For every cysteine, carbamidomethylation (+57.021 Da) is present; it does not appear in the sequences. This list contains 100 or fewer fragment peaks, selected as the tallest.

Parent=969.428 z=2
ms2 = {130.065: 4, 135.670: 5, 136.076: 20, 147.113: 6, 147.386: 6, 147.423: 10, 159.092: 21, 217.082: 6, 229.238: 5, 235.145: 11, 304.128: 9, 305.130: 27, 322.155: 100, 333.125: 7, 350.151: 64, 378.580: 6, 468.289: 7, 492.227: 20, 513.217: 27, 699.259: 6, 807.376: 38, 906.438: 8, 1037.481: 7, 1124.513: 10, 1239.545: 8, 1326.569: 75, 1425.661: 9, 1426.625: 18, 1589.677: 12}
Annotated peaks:
147.11 → y1+ +K
492.23 → y4+ +SEE
807.38 → y7+ +SEV
906.44 → y8+ +V
1037.48 → y9+ +M
1124.51 → y10+ +S
1239.55 → y11+ +D
1326.57 → y12+ +S
1425.66 → y13+ +V
350.15 → b2+ +WY
513.22 → b3+ +Y
322.16 → a2+
217.08 → int. SE
136.08 → Y immonium
159.09 → W immonium
ID: WYYVSDSMVSEVSEEK
How sure: confident, 99%
Monoisotopic mass: 1936.8401 Da | Backbone bonds with an ion: 10 of 15 | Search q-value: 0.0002 | Precursor neutral mass: 1936.841 Da

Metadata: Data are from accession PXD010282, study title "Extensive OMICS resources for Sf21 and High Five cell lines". The study covers Spodoptera frugiperda and Trichoplusia ni. Conditions of this sample: strain: High Five; material: cells; extract: tryptic peptides, high pH reversed-phase prefractionated; method: MaxQuant Andromeda peak list, HCD FTMS. Peptides were generated by digestion with trypsin. Fragments with a clear isotope pattern were recalculated as singly charged ions.